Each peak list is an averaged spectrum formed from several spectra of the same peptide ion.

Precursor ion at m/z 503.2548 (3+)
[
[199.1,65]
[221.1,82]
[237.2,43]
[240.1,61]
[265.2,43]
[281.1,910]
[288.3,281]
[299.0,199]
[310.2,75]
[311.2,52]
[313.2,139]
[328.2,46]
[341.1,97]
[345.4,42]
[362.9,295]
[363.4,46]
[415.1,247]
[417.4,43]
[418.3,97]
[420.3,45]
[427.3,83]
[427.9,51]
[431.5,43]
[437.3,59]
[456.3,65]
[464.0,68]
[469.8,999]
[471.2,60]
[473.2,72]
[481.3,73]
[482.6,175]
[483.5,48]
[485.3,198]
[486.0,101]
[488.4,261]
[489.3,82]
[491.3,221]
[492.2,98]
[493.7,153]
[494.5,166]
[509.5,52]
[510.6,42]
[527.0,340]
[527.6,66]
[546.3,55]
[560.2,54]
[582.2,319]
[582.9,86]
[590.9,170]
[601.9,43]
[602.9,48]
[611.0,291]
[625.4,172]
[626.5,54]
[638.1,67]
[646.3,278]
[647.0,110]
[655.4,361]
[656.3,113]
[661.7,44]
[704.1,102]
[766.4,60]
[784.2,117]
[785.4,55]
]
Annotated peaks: [(288.3, "y2"), (417.4, "y3"), (488.4, "y4"), (625.4, "y5"), (313.2, "y5^2+"), (362.9, "y6^2+"), (427.3, "y7^2+"), (491.3, "y8^2+"), (527.0, "y9^2+"), (590.9, "y10^2+"), (704.1, "y12^2+"), (469.8, "y12^3+"), (199.1, "b2"), (456.3, "b4"), (546.3, "b10^2+"), (611.0, "b11^2+"), (418.3, "y7-H2O^2+"), (310.2, "b3-H2O"), (766.4, "b7-H2O"), (655.4, "b6 or y11^2+"), (489.3, "y4 M+1"), (626.5, "y5 M+1")]
Interpretation: TPEQAQEVHAEIR
Conf.: 99%
Modified residues: none | Calculated monoisotopic mass: 1506.7427 Da | Bonds covered: 11 of 12 | Order taken from the database: I12-R13

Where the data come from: Material from Schizosaccharomyces pombe was analysed. Spectra were acquired by CID fragmentation. Fragment tolerance: 0.5 m/z.